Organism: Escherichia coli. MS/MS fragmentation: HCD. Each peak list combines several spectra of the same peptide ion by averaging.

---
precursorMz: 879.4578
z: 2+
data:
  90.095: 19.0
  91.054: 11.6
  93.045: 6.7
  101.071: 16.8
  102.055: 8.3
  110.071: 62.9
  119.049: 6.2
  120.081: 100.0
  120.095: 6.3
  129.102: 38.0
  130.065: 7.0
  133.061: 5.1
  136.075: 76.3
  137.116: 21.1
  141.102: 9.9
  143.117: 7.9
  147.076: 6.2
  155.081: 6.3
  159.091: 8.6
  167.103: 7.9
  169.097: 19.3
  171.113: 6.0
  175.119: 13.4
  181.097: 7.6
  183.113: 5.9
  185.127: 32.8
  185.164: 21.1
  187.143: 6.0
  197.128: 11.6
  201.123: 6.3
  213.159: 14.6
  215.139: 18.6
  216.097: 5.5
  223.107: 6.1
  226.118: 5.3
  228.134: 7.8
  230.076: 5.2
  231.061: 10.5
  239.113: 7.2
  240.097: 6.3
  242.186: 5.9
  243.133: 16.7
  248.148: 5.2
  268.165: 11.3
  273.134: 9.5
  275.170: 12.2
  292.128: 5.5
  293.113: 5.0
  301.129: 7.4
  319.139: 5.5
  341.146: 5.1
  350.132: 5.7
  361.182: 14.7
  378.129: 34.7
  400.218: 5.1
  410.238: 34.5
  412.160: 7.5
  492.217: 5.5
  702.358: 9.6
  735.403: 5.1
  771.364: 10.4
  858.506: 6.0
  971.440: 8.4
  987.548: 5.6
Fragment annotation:
mz,ion
185.127,y1
858.506,y7
987.548,y8
171.113,b2
228.134,b3
771.364,b7
971.440,b9
143.117,a2
230.076,internal GGD
102.055,immonium E
120.081,immonium F
136.075,immonium Y
Putative peptide: IGGDR(+10.01)FDEAIINYVR(+10.01)
Match confidence: 0.90
Close rivals: none
PTMs: a heavy SILAC label on R5 and a heavy SILAC label on R15
Molecular formula: C65[13C]12H120N14[15N]8O24
Calculated mass: 1756.9011 Da
Source protein: Cell shape-determining protein MreB (mreB, P0A9X4)
Protein positions: 189-203
Taxon: Escherichia coli